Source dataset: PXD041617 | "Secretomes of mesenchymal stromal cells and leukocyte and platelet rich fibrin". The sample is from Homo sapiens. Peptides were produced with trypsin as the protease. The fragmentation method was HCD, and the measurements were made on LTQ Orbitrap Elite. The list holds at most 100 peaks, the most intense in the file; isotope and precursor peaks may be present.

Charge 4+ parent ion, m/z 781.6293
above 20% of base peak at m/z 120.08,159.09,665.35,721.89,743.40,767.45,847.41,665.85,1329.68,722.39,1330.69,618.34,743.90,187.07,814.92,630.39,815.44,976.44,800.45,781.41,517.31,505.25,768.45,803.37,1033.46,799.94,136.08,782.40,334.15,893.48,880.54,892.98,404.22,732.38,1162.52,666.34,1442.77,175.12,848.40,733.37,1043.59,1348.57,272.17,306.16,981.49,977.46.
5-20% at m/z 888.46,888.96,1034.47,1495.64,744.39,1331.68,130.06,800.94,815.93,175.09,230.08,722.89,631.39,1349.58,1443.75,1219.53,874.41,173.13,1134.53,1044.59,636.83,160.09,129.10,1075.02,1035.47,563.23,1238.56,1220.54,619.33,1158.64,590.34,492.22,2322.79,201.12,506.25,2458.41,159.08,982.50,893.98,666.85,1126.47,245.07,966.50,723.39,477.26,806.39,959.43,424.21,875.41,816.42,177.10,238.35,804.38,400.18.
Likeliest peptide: RGFGSLNDEGEGEFWLGNDYLHLLTQR
Probability correct: 99%
Not ruled out: none found
Mods: none; Molecular formula: C139H203N39O44; Share of listed intensity explained: 65%; Bonds covered: 21 of 26; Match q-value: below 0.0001; From protein: Fibrinogen alpha chain (FGA, P02671)
Annotation: imm. F = 120.08 | imm. W = 159.09 | y11++ = 665.35 | y12++ = 721.89 | y6 = 767.45 | b8 = 847.41 | y11++ isotope = 665.85 | y11 = 1329.68 | y12++ isotope = 722.39 | y11 isotope = 1330.69 | b6 = 618.34 | int(EG) = 187.07 | y13++ = 814.92 | y5 = 630.39 | b9 = 976.44 | y4 = 517.31 | b5 = 505.25 | y6 isotope = 768.45 | b10 = 1033.46 | imm. Y = 136.08 | y7 = 880.54 | y3 = 404.22 | b7 = 732.38 | b11 = 1162.52 | y12 = 1442.77 | y1 = 175.12 | y8 = 1043.59 | b13 = 1348.57 | y16++ = 981.49 | y14++ = 888.46 | y14++ isotope = 888.96 | b10 isotope = 1034.47 | b14 = 1495.64 | y11 2nd isotope = 1331.68 | int(ND) = 230.08 | y12++ 2nd isotope = 722.89 | b13 isotope = 1349.58 | b12 = 1219.53 | int(SL-CO) = 173.13 | y8 isotope = 1044.59 | y10++ = 636.83 | imm. W isotope = 160.09 | b10 2nd isotope = 1035.47 | b22-H2O++ = 1238.56 | b12 isotope = 1220.54 | y9 = 1158.64 | a6 = 590.34 | int(SL) = 201.12 | int(EG-CO) = 159.08 | int(DE) = 245.07 | y12++ 3rd isotope = 723.39 | b9-NH3 = 959.43 | b8++ = 424.21 | int(LGND) = 400.18